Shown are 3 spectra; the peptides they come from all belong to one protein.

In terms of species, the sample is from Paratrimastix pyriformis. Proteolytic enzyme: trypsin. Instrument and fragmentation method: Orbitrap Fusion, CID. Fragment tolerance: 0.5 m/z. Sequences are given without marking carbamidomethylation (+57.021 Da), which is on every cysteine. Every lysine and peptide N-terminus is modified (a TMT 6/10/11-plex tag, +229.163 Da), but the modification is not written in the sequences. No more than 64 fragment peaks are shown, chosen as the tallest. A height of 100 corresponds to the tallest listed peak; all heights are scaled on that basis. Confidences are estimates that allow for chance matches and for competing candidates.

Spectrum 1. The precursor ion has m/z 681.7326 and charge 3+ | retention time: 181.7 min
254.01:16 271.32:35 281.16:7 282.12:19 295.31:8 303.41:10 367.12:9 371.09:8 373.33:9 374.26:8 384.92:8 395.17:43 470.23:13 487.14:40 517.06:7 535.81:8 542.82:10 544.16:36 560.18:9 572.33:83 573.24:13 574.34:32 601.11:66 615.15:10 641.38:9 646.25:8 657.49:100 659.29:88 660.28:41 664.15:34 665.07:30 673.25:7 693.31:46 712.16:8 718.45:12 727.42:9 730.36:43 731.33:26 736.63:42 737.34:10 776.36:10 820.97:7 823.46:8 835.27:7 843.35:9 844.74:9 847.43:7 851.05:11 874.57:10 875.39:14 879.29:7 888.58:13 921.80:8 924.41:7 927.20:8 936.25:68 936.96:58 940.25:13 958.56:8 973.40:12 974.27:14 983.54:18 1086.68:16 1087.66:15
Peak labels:
* 572.33 = y5
* 659.29 = y6
* 730.36 = y7
* 843.35 = y8
* 535.81 = y11++
* 718.45 = b4
* 874.57 = b6
* 973.40 = b7
* 1086.68 = b8
* 601.11 = b10++
* 657.49 = b11++
* 693.31 = b12++
* 736.63 = b13++
* 641.38 = y6-H2O
* 727.42 = b13-H2O++
* 303.41 = y2 or b3++
* 573.24 = y5 13C
* 660.28 = y6 13C
* 731.33 = y7 13C
Match: FDLLVGVLGGLASPTAQR
Confidence in the match: confident, 99%
Other possibilities: none

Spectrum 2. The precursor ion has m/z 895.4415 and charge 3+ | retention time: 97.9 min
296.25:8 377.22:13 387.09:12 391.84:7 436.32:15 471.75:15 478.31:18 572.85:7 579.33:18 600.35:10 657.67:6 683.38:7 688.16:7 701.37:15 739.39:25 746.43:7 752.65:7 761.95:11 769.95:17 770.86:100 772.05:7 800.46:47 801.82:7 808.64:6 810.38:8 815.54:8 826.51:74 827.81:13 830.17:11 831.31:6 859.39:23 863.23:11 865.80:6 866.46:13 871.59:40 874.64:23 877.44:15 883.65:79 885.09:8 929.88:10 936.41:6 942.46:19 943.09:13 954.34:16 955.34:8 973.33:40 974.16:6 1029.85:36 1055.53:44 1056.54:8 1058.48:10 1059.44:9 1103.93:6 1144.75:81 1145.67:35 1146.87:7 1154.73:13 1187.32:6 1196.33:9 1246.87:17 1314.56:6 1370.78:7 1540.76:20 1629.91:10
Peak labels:
* 377.22 = y3
* 478.31 = y4
* 579.33 = y5
* 739.39 = y6
* 826.51 = y7
* 954.34 = y8
* 1055.53 = y9
* 1314.56 = y11
* 657.67 = y11++
* 1540.76 = y13
* 770.86 = y13++
* 943.09 = y17++
* 600.35 = b4
* 701.37 = b5
* 800.46 = b6
* 871.59 = b7
* 436.32 = b7++
* 942.46 = b8
* 1029.85 = b9
* 1144.75 = b10
* 572.85 = b10++
* 1370.78 = b12
* 1629.91 = b14
* 815.54 = b14++
* 929.88 = b16++
* 973.33 = b17++
* 1103.93 = b19++
* 936.41 = y8-H2O
* 761.95 = y13-H2O++
* 683.38 = b5-H2O
* 1196.33 = b21-H2O++
* 1246.87 = b22-H2O++
* 1154.73 = y10 or b20++
* 955.34 = y8 13C
* 1056.54 = y9 13C
* 1145.67 = b10 13C
Match: LTGVTVAASDPECVTQSCTTTTR
Confidence in the match: confident, 99%
Other possibilities: none

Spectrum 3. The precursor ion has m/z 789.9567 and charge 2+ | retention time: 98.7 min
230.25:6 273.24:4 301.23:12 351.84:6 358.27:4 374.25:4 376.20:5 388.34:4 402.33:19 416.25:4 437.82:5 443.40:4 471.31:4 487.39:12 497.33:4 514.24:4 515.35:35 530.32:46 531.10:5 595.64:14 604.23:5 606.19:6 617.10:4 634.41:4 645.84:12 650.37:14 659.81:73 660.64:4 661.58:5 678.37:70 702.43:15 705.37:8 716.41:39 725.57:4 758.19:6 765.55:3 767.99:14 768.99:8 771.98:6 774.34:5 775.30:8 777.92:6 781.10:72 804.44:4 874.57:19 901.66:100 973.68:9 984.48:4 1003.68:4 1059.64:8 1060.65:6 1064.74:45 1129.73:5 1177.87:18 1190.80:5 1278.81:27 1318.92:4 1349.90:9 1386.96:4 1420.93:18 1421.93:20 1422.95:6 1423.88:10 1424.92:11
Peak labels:
* 705.37 = y7
* 804.44 = y8
* 901.66 = y9
* 1064.74 = y10
* 1177.87 = y11
* 1278.81 = y12
* 301.23 = b1
* 402.33 = b2
* 515.35 = b3
* 678.37 = b4
* 874.57 = b6
* 973.68 = b7
* 497.33 = b3-H2O
* 1129.73 = b9-H2O
* 1386.96 = b12-H2O
* 273.24 = a1
* 374.25 = a2
* 487.39 = a3
* 650.37 = a4
* 781.10 = p-H2O++
Match: ATLYPVVSSVSAR
Confidence in the match: confident, 99%
Other possibilities: none

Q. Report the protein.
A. Uncharacterized protein (PAPYR_1802, A0ABQ8US66).